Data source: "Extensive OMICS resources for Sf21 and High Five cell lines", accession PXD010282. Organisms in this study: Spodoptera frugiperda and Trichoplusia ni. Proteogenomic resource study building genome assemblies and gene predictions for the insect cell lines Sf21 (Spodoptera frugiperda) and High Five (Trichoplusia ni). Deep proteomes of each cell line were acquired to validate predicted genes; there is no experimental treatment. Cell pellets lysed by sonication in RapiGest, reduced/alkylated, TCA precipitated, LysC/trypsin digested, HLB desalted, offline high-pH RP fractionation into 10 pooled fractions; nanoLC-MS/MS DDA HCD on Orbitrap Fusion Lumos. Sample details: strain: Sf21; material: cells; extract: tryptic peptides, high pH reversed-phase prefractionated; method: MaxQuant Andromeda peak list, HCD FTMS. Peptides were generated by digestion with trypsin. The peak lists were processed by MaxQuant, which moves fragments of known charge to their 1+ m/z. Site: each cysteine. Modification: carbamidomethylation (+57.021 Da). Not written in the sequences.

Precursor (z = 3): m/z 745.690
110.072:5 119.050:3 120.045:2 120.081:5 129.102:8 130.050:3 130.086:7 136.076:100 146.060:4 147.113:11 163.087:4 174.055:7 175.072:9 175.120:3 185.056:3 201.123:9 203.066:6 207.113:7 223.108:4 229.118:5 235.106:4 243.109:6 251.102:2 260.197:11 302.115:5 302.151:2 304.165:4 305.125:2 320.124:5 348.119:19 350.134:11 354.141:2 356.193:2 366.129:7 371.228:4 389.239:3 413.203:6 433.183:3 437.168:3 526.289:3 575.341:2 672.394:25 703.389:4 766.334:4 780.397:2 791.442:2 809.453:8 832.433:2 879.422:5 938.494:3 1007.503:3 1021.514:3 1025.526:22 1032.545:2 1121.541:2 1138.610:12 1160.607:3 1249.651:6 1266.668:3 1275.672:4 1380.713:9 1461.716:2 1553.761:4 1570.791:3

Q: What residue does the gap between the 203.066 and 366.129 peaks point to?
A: Difference 163.063, in line with tyrosine (Y) (residue mass 163.063).

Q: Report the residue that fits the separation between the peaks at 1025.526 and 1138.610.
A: Gap 113.084: leucine or isoleucine (L/I), residue mass 113.084.

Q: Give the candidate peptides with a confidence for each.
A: DSYADLW[Trp->Kynurenin]NQISEHPSVEIK
Confidence in the match: 0.90
Runners-up: none found

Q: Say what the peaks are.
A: 136.076 is immonium Y; 672.394 is y6; 1025.526 is y9; 348.119 is b3-18; 1138.610 is y10; 350.134 is internal YAD; 147.113 is y1; 260.197 is y2; 201.123 is internal IS; 1380.713 is y12; 175.072 is a2; 129.102 is y1-18; 809.453 is y7; 130.086 is y1-17; 207.113 is internal YA-28; 366.129 is b3; 413.203 is internal PSVE; 1249.651 is y11-17; 203.066 is b2; 243.109 is internal NQ; 229.118 is internal DL; 110.072 is immonium H; 223.108 is internal SY-28; 304.165 is internal LW[Trp->Kynurenin]; 235.106 is internal YA; 371.228 is y3-18; 1553.761 is y13-17; 437.168 is b4; 1266.668 is y11; 433.183 is internal W[Trp->Kynurenin]NQ; 938.494 is y8; 526.289 is internal PSVEI; 389.239 is y3; 185.056 is b2-18; 1570.791 is y13; 251.102 is internal SY; 791.442 is y7-18; 354.141 is internal SEH; 575.341 is y5; 356.193 is internal NQI; 305.125 is internal W[Trp->Kynurenin]N

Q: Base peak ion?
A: What appears at m/z 136.076 is immonium Y, namely the immonium ion of tyrosine.

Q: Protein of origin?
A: SFRICE_013970 (SFRICE_013970, A0A2H1V4K5, Spodoptera frugiperda), residues 2285 to 2303; number of other genes with the same peptide: 1.